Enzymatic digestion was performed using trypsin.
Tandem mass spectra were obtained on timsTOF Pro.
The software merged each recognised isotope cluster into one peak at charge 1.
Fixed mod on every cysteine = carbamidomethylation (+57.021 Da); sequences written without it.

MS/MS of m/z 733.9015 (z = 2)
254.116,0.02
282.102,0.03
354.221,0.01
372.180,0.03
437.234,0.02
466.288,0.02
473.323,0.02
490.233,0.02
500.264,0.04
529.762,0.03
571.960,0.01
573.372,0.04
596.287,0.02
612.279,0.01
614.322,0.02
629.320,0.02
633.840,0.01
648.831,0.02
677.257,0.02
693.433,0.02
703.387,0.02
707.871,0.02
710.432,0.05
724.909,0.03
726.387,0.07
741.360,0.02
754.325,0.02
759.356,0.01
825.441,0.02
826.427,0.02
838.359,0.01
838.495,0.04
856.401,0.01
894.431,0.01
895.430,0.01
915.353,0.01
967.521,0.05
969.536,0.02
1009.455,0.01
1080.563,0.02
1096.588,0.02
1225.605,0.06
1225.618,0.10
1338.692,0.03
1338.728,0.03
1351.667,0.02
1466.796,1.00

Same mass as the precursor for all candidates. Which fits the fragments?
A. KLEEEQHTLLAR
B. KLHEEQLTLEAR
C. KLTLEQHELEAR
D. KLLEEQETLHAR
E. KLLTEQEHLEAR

(A)

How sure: 99%
Peak labels: 500.264 b4; 573.372 y5; 612.279 b5-17; 629.320 b5; 710.432 y6; 724.909 p-18^2+; 838.495 y7; 894.431 b7; 967.521 y8; 1096.588 y9; 1225.618 y10; 1338.692 y11; 1466.796 p